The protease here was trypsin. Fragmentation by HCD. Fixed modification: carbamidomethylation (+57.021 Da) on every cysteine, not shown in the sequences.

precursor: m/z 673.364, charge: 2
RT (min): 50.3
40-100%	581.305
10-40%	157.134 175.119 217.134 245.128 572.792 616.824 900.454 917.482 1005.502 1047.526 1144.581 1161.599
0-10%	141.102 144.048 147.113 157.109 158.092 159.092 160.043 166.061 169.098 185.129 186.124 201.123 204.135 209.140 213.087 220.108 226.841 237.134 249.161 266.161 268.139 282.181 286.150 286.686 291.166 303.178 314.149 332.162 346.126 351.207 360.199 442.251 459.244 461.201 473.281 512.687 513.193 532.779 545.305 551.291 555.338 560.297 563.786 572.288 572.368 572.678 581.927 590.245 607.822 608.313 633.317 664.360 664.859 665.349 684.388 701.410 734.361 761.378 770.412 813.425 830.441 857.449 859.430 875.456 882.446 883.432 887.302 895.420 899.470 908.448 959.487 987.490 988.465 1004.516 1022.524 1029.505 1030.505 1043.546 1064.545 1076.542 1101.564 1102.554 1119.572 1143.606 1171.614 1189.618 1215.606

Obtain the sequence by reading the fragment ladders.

For precursor m/z 673.364 and charge 2+: neutral mass 1344.713 Da.

Reading the y ions from the C-terminus, with water plus a proton (19.018) as the start:
y1 175.119: +156.101 = R
y2 303.178: +128.059 = Q
y4 572.368: +269.190 = a gap, perhaps L/I + R
y5 701.410: +129.042 = E
y6 830.441: +129.031 = E
y7 917.482: +87.041 = S
y8 1064.545: +147.063 = F
y9 1161.599: +97.054 = P
Interval from the last y ion to the full peptide (MH+): 184.12 = a gap, perhaps A + L/I

From a start of one proton (1.007), the b ions read from the N-terminal end:
b2 185.129: +184.122 = a gap, perhaps A + L/I
b3 282.181: +97.052 = P
b 1043.546: +761.365 = a gap of unknown composition
b 1171.614: +128.068 = Q
Gap between the last b ion and the whole peptide (MH+, less water): 156.10 = R

Combined: <184.122>PFSEE<269.190>QR. These steps give only the mass of each gap.

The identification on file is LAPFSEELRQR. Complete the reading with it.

LA weighs 184.121, for the gap of 184.122.
LR weighs 269.185, for the gap of 269.190.
Calculated mass 1344.715 Da; observed 1344.713 Da.

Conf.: 99%
Assigned peaks:
y9^2	581.305
y7-NH3	900.454
y9-NH3^2	572.792
internal PF-CO	217.134
y10^2	616.824
y1	175.119
a2	157.134
y8-NH3	1047.526
y9-NH3	1144.581
internal PF	245.128
y9	1161.599
y7	917.482
b2	185.129
y2	303.178
y8	1064.545
y4-NH3	555.338
internal PFS	332.162
y6-NH3	813.425
p-NH3^2	664.859
y10-NH3^2	608.313
internal AP-CO	141.102
y5^2	351.207
internal AP	169.098
y8^2	532.779
y5	701.410
b10	1171.614
p-H2O^2	664.360
y6	830.441
b9	1043.546
y7^2	459.244
y2-NH3	286.150
y4	572.368
y3-NH3	442.251
y1-NH3	158.092
internal PFSEE	590.245
internal SEE	346.126
y10-NH3	1215.606
y10-H2O^2	607.822
y7-H2O	899.470
internal PFSE	461.201
b3	282.181
internal PFS-H2O	314.149
y1-H2O	157.109